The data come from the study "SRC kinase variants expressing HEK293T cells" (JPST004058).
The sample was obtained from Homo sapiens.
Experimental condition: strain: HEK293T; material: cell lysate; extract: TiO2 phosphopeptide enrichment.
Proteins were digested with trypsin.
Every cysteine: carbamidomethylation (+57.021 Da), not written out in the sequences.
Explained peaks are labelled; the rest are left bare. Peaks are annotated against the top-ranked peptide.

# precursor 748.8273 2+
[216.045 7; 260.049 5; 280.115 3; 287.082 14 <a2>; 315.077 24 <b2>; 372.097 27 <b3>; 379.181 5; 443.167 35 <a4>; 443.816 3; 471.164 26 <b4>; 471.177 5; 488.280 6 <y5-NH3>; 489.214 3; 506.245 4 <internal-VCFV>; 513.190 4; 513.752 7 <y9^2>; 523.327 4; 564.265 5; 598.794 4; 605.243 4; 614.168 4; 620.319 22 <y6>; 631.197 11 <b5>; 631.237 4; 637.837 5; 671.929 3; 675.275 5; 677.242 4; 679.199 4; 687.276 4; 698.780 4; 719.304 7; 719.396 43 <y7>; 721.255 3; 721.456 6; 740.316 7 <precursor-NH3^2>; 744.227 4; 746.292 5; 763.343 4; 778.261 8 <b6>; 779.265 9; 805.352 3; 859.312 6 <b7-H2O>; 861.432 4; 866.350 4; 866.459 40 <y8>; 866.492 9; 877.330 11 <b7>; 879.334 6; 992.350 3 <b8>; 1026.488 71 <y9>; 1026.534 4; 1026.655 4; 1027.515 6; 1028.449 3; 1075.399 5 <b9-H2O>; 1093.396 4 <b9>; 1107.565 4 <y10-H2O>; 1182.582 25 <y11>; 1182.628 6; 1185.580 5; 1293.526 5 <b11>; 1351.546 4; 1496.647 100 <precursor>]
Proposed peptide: AY[Phospho]GVCFVDTSLGK
Confidence: 0.99
Formula: C63H98N15O23PS
Calculated monoisotopic mass: 1495.6418 Da
Matched intensity: 73%
Backbone bonds with an ion: 9 of 12
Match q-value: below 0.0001
Protein: DNA mismatch repair protein Msh6 (MSH6, P52701)
Location: 555-567
Protein's organism: Homo sapiens
Precursor neutral mass: 1495.640 Da
Order taken from the database: A1-Y2, S10-L11, G12-K13